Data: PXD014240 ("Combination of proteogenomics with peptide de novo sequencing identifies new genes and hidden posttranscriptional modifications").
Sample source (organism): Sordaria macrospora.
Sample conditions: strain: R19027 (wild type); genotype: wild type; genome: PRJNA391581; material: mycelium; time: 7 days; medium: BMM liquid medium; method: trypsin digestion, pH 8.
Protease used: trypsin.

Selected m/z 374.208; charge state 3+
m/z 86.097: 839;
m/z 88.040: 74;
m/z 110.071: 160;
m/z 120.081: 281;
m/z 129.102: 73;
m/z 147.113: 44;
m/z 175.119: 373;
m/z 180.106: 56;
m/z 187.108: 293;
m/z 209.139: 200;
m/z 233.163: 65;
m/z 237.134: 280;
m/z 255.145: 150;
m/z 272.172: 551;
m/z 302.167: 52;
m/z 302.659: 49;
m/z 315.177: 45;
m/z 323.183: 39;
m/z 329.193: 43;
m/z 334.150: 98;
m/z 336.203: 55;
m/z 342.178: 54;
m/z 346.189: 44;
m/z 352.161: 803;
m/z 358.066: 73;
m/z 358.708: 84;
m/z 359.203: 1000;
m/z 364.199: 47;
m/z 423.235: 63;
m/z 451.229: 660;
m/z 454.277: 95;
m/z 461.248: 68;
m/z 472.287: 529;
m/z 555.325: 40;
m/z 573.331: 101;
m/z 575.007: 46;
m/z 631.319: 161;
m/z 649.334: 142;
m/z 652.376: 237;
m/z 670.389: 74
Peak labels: y1 +R at 175.119 | y2 +P at 272.172 | y3 +S at 359.203 | y3^2 at 180.106 | y4 +L at 472.287 | y5 +T at 573.331 | y6 +P at 670.389 | b3 +DVH at 352.161 | b4 +V at 451.229 | b6 +PT at 649.334 | y2-17 at 255.145 | y3-17 at 342.178 | y4-18 at 454.277 | y5-18 at 555.325 | y6-18 at 652.376 | b3-18 at 334.150 | b6-18 at 631.319 | a1 at 88.040 | a2 at 187.108 | a4 at 423.235 | internal VH-28 at 209.139 | internal VH at 237.134 | internal VHV at 336.203 | imm(L/I) at 86.097 | imm(H) at 110.071
Peptide matches:
1) DVHVPTLSPR, 99%
PTMs: none; Explained intensity: 87%; Backbone bonds with an ion: 7 of 9; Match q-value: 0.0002; Stretches of unproven order: D1-H3